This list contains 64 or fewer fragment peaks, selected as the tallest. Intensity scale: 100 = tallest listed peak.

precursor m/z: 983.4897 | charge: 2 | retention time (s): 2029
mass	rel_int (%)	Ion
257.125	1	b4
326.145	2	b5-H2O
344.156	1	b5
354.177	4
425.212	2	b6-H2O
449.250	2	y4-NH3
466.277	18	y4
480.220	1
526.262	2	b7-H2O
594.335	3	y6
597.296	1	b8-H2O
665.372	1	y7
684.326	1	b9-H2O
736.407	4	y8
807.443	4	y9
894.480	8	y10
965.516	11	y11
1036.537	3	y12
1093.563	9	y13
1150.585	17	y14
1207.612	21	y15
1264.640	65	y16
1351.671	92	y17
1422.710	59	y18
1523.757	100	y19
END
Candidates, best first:
- AGGASVTASGGGGAASAAAGAPPPR, probability 99%
Matched intensity: 99%; Bond coverage: 17 of 24; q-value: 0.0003; Organism: Chlamydomonas reinhardtii; Observed mass: 1964.965 Da; Order taken from the database: A1-A4, G20-A21, P22-R25

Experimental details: This sample is of Chlamydomonas reinhardtii origin. Experimental condition: material: isolated lipid droplets; treatment: nitrogen starvation; genotype: abhd1-2 knockout. Digestion protease: trypsin. Spectrometer: Q Exactive HF.